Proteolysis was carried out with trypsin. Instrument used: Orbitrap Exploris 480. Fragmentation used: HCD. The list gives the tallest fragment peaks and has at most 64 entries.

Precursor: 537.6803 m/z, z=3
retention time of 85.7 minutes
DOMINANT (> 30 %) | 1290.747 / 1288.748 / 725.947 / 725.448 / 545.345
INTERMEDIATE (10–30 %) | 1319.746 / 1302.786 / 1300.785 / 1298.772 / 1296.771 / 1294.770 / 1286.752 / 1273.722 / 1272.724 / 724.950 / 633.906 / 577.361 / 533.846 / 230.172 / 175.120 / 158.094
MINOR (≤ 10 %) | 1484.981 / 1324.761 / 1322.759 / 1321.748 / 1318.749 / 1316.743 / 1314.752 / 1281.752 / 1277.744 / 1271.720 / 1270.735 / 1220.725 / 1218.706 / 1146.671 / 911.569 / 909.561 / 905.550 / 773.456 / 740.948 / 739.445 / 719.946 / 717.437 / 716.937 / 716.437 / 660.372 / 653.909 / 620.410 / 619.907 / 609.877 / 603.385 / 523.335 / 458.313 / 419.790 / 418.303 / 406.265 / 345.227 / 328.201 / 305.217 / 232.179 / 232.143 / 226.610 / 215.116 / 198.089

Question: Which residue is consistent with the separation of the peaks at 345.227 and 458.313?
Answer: A residue mass of 113.084, that of leucine or isoleucine (L/I), matches the observed gap of 113.086.

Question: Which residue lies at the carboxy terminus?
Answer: The residue is arginine (R).

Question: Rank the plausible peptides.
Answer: [TMTpro]-TK[TMTpro]IDSLLGR (confidence 99%)

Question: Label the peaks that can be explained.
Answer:
- y1-NH3, 158.094
- y1, 175.120
- y2-NH3, 215.116
- y2, 232.143
- tag ion, 305.217
- y3-NH3, 328.201
- y3, 345.227
- b1, 406.265
- b2++, 419.790
- y4, 458.313
- b4++, 533.846
- y5, 545.345
- b5++, 577.361
- y8++, 603.385
- b6++, 633.906
- y6, 660.372
- y7, 773.456

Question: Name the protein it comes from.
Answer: RNA-binding Raly-like protein (Ralyl, Q8BTF8), residues 210 to 218.

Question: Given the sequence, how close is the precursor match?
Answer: Since the calculated m/z is 537.6744, the error works out to +11.1 ppm.